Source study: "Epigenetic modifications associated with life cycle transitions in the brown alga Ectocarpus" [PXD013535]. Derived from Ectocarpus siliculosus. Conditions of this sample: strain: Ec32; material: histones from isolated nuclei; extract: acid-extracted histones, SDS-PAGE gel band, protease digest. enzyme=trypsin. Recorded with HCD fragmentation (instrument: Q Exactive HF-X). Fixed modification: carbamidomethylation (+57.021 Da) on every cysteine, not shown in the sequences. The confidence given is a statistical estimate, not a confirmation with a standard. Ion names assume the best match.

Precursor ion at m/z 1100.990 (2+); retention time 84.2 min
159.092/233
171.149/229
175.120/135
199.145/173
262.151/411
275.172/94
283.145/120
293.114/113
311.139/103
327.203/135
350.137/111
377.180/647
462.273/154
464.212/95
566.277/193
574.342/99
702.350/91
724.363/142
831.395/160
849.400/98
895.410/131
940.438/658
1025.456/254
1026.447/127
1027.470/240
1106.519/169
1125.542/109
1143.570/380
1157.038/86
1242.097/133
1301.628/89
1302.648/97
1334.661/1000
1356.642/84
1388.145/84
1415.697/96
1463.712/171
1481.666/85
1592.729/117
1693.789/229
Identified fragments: [(275.172, "y3+ +GAK"), (574.342, "y5+ +WL"), (1143.570, "y10+"), (1301.628, "y12+ +GT"), (1415.697, "y13+ +N"), (1027.470, "y17++"), (311.139, "b2+ +FY"), (1125.542, "y10-H2O+"), (283.145, "a2+"), (159.092, "W immonium")]
Peptide candidates:
- FYWCENGTPEEVDWLGAK (fairly confident, 90%)
Modified residues: only the fixed ones
Formula: C101H137N23O31S
Theoretical neutral mass: 2199.9572 Da
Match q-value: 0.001
Source protein: NAD(P)-binding domain-containing protein (Esi_0023_0146, D8LIZ7)
Measured neutral mass: 2199.965 Da